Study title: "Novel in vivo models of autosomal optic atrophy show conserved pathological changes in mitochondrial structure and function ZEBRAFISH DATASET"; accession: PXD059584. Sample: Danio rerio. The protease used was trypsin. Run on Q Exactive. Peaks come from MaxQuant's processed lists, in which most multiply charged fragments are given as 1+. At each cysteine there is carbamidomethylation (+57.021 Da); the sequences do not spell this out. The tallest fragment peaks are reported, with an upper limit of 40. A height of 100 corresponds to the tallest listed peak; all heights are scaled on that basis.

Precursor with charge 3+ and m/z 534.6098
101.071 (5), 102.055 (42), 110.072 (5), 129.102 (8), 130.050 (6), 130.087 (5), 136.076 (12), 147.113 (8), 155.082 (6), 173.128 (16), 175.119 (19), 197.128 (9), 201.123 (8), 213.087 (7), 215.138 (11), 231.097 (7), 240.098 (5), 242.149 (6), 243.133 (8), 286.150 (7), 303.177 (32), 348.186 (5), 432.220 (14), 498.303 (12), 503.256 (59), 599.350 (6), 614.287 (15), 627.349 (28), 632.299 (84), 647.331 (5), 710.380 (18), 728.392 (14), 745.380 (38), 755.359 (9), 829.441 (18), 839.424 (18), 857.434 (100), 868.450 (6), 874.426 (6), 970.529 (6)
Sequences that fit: {"VRELETEIEAEQR": "99%"}
Mods: none
Error: +1.2 ppm
Explained intensity: 82%
Cleavages seen: 9 of 12
Species: Danio rerio
Order not shown by the fragments: V1-L4
Ion assignments: 175.119 = y1 +R | 303.177 = y2 +Q | 432.220 = y3 +E | 503.256 = y4 +A | 632.299 = y5 +E | 745.380 = y6 +I | 874.426 = y7 +E | 498.303 = b4 | 627.349 = b5 +E | 728.392 = b6 +T | 857.434 = b7 +E | 286.150 = y2-NH3 | 614.287 = y5-H2O | 710.380 = b6-H2O | 839.424 = b7-H2O | 599.350 = a5 | 829.441 = a7 | 213.087 = int ET-H2O | 215.138 = int EL-CO | 231.097 = int ET | 243.133 = int EL | 101.071 = imm. Q | 102.055 = imm. E